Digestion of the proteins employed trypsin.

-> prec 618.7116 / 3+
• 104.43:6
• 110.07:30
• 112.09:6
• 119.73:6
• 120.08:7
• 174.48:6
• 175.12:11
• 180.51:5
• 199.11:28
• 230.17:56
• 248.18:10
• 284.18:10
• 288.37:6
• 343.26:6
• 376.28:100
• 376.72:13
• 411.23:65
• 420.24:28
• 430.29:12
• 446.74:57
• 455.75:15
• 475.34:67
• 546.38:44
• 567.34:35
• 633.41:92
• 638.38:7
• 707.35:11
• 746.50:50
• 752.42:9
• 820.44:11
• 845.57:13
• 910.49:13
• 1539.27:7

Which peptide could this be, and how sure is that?
(tmt)-LSHANSAVVLSAVK(tmt)
Confidence: almost certain, 99%

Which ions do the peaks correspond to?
[(110.07, "imm. H"), (230.17, "cleaved tag"), (284.18, "b3^2"), (343.26, "b1"), (376.28, "y1"), (376.72, "b5^2"), (411.23, "b6-18^2"), (420.24, "b6^2"), (430.29, "b2"), (446.74, "b7-18^2"), (455.75, "b7^2"), (475.34, "y2"), (546.38, "y3"), (567.34, "b3"), (633.41, "y4"), (638.38, "b4"), (746.50, "y5"), (752.42, "b5"), (845.57, "y6"), (910.49, "b7")]

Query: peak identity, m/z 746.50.
What appears at m/z 746.50 is y5, namely the last 5 residues (LSAVK), charge 1+.

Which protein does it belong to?
AP-1 complex subunit beta-1 (AP1B1, Q10567), residues 248 to 261 (other genes whose proteins hold it: 1).